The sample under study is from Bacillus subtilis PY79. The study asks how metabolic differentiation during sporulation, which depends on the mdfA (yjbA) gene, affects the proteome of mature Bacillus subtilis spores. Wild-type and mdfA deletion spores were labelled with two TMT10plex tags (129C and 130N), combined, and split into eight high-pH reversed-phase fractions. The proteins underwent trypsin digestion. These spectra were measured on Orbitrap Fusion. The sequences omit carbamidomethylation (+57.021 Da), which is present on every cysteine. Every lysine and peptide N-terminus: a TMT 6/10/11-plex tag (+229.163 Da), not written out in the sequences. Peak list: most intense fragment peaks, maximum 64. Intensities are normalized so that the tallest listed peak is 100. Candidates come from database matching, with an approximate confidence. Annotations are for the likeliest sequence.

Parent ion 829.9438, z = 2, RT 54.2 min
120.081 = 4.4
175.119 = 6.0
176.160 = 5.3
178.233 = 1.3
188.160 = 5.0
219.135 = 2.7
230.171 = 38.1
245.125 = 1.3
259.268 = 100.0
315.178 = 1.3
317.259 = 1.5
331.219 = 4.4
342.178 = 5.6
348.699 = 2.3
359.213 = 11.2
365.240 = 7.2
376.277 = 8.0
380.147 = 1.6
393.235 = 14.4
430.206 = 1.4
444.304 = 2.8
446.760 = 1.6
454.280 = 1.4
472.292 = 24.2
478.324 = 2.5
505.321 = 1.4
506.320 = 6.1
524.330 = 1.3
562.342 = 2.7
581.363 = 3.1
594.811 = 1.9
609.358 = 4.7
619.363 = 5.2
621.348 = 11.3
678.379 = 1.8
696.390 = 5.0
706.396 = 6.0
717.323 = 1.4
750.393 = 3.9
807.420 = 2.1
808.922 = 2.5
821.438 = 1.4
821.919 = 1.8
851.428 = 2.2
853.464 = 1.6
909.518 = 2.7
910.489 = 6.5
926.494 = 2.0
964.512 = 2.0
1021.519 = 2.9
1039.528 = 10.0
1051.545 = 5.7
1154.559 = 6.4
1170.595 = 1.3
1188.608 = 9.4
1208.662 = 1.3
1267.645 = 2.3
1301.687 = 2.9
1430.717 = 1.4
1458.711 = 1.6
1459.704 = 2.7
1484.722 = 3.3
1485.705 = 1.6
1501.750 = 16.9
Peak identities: immonium F at 120.081, intact tag at 230.171, a1+ at 365.240, y1+ at 376.277, b1+ at 393.235, a2+ at 478.324, y2+ at 505.321, b2+ at 506.320, y3+ at 562.342, y4+ at 619.363, y5+ at 706.396, parent-NH3++ at 821.438, y6+ at 853.464, y7+ at 910.489, y8-H2O+ at 1021.519, y8+ at 1039.528
Best candidate: YLNEGFSGGEK [firm, 99%]
Molecular formula: C69[13C]8H117N15[15N]2O23; Monoisotopic mass: 1657.8717 Da; Error: +0.8 ppm; Matched intensity: 29%; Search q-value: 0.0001; Taxon: Bacillus subtilis; Observed mass: 1657.873 Da; Order not fixed by the main ion series: none
Probably co-isolated: ELHSITYDLPSR, charge 2, m/z 830.44; its peaks: y1+ at 175.119, y4+ at 472.292, b3+ at 609.358, b4+ at 696.390, y7+ at 851.428, y8+ at 964.512, y9+ at 1051.545, b8+ at 1188.608, y11+ at 1301.687